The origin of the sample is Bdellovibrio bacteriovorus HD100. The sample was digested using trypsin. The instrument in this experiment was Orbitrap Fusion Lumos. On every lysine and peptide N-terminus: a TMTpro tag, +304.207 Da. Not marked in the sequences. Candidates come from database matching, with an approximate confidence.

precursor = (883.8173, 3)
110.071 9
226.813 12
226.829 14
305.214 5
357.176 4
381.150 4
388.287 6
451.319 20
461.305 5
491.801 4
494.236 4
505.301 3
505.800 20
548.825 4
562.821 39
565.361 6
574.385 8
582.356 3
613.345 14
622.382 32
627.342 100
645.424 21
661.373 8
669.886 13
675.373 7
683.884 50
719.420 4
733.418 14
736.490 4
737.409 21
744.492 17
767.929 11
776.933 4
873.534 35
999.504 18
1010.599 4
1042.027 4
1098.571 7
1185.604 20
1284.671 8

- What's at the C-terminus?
  Lysine, i.e. K.

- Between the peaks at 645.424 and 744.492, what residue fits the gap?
  Measured gap 99.068 versus residue mass 99.068: a match to valine (V).

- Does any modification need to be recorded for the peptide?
  None.

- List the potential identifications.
  * GVLAVEHNELVSVDFNGNK	99%

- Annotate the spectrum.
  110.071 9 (immonium H)
226.813 12 (?)
226.829 14 (?)
305.214 5 (tag ion)
357.176 4 (internal-NEL)
381.150 4 (internal-EHN)
388.287 6 (?)
451.319 20 (y_1)
461.305 5 (b_2)
491.801 4 (?)
494.236 4 (internal-HNEL)
505.301 3 (?)
505.800 20 (b_7^2)
548.825 4 (?)
562.821 39 (b_8^2)
565.361 6 (y_2)
574.385 8 (b_3)
582.356 3 (?)
613.345 14 (?)
622.382 32 (y_3)
627.342 100 (b_9^2)
645.424 21 (b_4)
661.373 8 (?)
669.886 13 (?)
675.373 7 (b_10-17^2)
683.884 50 (b_10^2)
719.420 4 (?)
733.418 14 (b_11^2)
736.490 4 (?)
737.409 21 (?)
744.492 17 (b_5)
767.929 11 (b_12-18^2)
776.933 4 (b_12^2)
873.534 35 (b_6)
999.504 18 (?)
1010.599 4 (b_7)
1042.027 4 (?)
1098.571 7 (?)
1185.604 20 (?)
1284.671 8 (?)